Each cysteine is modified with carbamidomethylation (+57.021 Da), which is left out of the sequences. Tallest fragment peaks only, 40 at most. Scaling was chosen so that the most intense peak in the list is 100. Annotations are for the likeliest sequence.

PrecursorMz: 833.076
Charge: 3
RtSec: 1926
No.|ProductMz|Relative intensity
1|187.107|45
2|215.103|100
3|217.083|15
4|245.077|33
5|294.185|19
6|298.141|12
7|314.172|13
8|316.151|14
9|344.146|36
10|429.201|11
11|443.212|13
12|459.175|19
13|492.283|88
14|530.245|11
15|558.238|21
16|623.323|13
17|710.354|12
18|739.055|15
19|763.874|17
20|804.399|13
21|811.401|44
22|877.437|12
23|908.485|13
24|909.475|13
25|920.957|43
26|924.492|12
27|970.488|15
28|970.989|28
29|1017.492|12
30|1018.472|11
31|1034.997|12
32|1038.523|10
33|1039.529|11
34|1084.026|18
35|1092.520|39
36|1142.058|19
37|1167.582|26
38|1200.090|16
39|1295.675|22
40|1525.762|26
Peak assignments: y2 +FK 294.19; y4 +PT 492.28; y5 +M 623.32; y6 +S 710.35; y7 +T 811.40; y8 +I 924.49; y9 +N 1038.52; y10 +E 1167.58; y11 +K 1295.68; y13 +TE 1525.76; y15++ +EV 877.44; y16++ +S 920.96; y17++ +V 970.49; y18++ +E 1035.00; y19++ +D 1092.52; y20++ +V 1142.06; b2 +VD 215.10; b3 +V 314.17; b4 +D 429.20; b5 +E 558.24; y14-NH3++ 804.40; y19-NH3++ 1084.03; a2 187.11; a5 530.25; internal-SE 217.08; internal-DE 245.08; internal-EVS-H2O 298.14; internal-EVS 316.15; internal-VDE 344.15; internal-VDEV 443.21; internal-DVDE 459.18; y17++ 13C 970.99; y9 13C 1039.53
Suggested sequence: VDVDEVSEVTEKENITSMPTFK (confidence 0.99)
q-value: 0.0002
Observed mass: 2496.206 Da
Order not fixed by the main ion series: V1-D2, E8-V9, T10-E11, P19-T20, F21-K22

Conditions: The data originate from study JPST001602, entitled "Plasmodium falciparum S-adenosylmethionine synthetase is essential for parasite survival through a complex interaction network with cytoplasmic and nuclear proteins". The sample: organism: Plasmodium falciparum; strain: NF54; extract: streptavidin pull-down of biotinylated proteins; method: nanoLC-MS/MS Orbitrap Exploris 480 DDA positive mode. Cleaved with trypsin. Precursor fragmentation: HCD.